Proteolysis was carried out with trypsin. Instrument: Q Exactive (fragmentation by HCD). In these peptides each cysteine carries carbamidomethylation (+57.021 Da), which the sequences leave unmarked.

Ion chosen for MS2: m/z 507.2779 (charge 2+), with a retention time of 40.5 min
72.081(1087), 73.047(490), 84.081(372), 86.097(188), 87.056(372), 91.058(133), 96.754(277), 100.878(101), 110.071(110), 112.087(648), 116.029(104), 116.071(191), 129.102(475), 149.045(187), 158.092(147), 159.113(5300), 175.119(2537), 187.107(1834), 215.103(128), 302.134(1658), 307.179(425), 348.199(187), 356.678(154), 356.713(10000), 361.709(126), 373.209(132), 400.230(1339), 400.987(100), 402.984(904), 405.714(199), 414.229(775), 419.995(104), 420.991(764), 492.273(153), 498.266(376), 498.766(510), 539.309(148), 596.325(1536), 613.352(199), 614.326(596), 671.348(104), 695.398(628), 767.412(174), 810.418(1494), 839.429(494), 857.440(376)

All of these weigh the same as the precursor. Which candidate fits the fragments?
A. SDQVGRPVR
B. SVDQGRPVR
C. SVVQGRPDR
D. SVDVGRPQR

D

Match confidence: 99%
Peaks accounted for: y6^2+ = 356.71; a2 = 159.11; y1 = 175.12; b2 = 187.11; b3 = 302.13; y7-NH3 = 810.42; y3 = 400.23; V immonium = 72.08; y7^2+ = 414.23; R-NH3 immonium = 112.09; y6-NH3 = 695.40; b6 = 614.33; precursor-NH3^2+ = 498.77; b8 = 839.43; y5^2+ = 307.18; y5 = 613.35; y7-NH3^2+ = 405.71; y6-NH3^2+ = 348.20; y4-NH3 = 539.31; y1-NH3 = 158.09; internal-VD = 215.10